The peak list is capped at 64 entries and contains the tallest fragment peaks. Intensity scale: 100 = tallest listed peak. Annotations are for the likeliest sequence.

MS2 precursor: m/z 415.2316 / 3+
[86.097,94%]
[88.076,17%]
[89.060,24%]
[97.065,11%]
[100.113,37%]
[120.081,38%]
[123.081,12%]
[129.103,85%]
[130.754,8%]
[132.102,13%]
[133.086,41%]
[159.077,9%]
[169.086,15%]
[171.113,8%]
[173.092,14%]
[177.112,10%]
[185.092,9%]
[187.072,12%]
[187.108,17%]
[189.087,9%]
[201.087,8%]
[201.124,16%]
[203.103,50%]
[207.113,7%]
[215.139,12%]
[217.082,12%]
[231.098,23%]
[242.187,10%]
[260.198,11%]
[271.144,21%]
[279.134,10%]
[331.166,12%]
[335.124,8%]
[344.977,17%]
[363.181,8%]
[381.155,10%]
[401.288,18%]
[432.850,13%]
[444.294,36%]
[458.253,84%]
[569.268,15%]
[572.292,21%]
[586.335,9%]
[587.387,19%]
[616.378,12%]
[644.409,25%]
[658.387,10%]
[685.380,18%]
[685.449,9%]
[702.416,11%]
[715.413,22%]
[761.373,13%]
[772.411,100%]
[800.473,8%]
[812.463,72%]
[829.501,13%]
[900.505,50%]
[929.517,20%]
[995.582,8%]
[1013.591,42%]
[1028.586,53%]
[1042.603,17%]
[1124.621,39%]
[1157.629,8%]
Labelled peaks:
y3+: 458.253
y4+: 572.292
y5+: 685.380
y6+: 772.411
y7+: 900.505
y8+: 1013.591
b2+: 231.098
y8-H2O+: 995.582
y9-H2O+: 1124.621
a2+: 203.103
immonium L/I: 86.097
Peptide matches:
* TELKSLNPRW - 99%
Modified residues: none
Elemental formula: C56H90N16O16
Calculated monoisotopic mass: 1242.6721 Da
Error: +0.7 ppm
Cleavages seen: 6 of 9
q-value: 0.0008
Species: Homo sapiens
Measured neutral mass: 1242.673 Da

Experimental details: Sample origin: Homo sapiens. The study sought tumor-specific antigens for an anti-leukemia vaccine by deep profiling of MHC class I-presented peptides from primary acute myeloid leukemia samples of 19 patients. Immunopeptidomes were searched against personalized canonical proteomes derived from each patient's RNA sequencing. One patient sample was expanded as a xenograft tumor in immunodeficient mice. Experimental condition: material: xenograft tumor from NSG mouse; clinical group: acute myeloid leukemia; extract: MHC class I peptides. Which protease was used? None; the peptides were measured undigested. Spectrometer: Q Exactive HF.